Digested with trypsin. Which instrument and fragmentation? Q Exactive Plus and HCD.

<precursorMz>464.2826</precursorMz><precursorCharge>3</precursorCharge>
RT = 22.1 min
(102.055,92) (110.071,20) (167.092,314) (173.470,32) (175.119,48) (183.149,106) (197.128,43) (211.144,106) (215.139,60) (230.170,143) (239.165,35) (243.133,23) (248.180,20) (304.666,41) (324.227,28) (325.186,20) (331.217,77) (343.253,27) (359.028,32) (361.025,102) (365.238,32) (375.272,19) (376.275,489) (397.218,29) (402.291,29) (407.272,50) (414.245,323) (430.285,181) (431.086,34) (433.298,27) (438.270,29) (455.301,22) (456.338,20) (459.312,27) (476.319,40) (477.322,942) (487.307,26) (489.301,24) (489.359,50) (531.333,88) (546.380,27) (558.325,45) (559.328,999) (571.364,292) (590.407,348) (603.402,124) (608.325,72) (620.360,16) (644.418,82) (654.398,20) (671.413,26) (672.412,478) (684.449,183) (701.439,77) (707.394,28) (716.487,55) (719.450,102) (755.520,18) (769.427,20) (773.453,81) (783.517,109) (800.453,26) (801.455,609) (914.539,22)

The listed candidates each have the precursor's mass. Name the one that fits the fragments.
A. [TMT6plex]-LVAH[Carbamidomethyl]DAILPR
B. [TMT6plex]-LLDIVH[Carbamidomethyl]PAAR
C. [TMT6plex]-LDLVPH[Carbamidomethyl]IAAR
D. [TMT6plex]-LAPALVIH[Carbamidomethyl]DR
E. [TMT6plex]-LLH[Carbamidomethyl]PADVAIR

Answer: B
Totals of matched b and y ions: 2 for A, 11 for B, 4 for C, 2 for D and 3 for E.

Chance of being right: 0.90
Fragment assignments: y1 175.12, y4 414.25, y5 608.33, y5++ 304.67, y6 707.39, b1 343.25, b2 456.34, b3 571.36, b4 684.45, b5 783.52, b6++ 489.30, y4-NH3 397.22, a5 755.52, H immonium 110.07, whole tag 230.17